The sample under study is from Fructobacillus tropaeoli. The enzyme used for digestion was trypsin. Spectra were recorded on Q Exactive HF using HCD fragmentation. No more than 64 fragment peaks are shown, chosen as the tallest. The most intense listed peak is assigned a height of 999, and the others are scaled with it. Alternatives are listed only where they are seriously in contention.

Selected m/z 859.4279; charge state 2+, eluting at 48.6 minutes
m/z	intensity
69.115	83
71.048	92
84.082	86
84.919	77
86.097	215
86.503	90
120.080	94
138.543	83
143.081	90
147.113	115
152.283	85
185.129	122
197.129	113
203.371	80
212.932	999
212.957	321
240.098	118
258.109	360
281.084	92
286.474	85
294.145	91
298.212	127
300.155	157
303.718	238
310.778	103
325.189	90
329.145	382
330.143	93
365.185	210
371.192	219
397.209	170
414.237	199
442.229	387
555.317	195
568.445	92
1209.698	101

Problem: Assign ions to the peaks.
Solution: 147.113 is y1, 294.145 is y2, 365.185 is y3, 143.081 is b2, 258.109 is b3, 329.145 is b4, 442.229 is b5, 555.317 is b6, 240.098 is b3-18, 414.237 is a5, 298.212 is ALL internal, 300.155 is DAL internal, 371.192 is ADAL internal, 84.082 is imm. K-17, 86.097 is imm. L/I

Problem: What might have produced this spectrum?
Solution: AADALLLNDQQAEAM(ox)K
Conf.: very strong, 99%

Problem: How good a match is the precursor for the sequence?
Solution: The m/z calculates to 859.4249, so the error is +3.5 ppm.

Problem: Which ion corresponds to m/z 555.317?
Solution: The m/z 555.317 peak is b6, meaning the first 6 residues (AADALL), charge 1+.